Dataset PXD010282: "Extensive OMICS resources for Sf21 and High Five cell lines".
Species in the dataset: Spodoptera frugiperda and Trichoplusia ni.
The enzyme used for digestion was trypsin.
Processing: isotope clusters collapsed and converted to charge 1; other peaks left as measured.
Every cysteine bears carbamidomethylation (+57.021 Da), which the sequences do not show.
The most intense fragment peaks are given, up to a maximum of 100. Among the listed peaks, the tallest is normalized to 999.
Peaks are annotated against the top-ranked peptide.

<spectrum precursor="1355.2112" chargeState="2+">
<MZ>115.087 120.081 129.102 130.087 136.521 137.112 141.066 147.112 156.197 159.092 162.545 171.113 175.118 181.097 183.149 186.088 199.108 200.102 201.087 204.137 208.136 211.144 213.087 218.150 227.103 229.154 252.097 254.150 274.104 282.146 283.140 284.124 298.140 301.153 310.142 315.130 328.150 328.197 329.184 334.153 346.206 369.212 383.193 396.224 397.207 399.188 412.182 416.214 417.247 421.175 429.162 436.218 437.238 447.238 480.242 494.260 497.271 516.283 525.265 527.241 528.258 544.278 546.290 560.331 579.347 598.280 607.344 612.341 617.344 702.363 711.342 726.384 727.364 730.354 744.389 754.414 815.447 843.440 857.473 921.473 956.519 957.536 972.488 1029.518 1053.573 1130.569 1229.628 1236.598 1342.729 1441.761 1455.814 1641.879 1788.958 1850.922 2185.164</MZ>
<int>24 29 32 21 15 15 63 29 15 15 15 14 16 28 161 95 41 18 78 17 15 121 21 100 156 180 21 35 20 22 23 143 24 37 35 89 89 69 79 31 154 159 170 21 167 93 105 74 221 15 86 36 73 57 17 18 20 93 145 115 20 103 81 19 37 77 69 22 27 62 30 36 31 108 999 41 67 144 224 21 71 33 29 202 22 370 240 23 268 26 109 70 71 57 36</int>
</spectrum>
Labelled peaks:
147.112  y1+
218.150  y2+
346.206  y3+
417.247  y4+
546.290  y5+
744.389  y7+
857.473  y8+
972.488  y9+
1029.518  y10+
1130.569  y11+
1229.628  y12+
1342.729  y13+
1455.814  y14+
1641.879  y15+
1788.958  y16+
2185.164  y20+
186.088  b3+
315.130  b4+
412.182  b5+
525.265  b6+
921.473  b10+
129.102  y1-H2O+
130.087  y1-NH3+
328.197  y3-H2O+
329.184  y3-NH3+
726.384  y7-H2O+
727.364  y7-NH3+
1236.598  b12-H2O+
497.271  a6+
171.113  internal-GL
181.097  internal-PT-H2O
183.149  internal-PL-CO
199.108  internal-PT
200.102  internal-AQ
201.087  internal-AE
211.144  internal-PL
227.103  internal-EP
274.104  internal-TGD
284.124  internal-PEG
298.140  internal-AEP
310.142  internal-PTE-H2O
328.150  internal-PTE
334.153  internal-FW
383.193  internal-GDIP
397.207  internal-LPEG
399.188  internal-PTEA
437.238  internal-EPLP
447.238  internal-LFW
494.260  internal-PLPEG
544.278  internal-PEGLF
598.280  internal-PTEAQA
607.344  internal-PLPEGL
730.354  internal-PEGLFW
120.081  imm. F
159.092  imm. W
Best hit: GGAEPLPEGLFWLLVTGDIPTEAQAK (0.99)
Modified residues: none
Molecular formula: C125H193N29O38
Share of listed intensity explained: 76%
Cleavages seen: 19 of 25
Taxon: Spodoptera frugiperda
Order taken from the database: G1-A3, P7-L10, P20-T21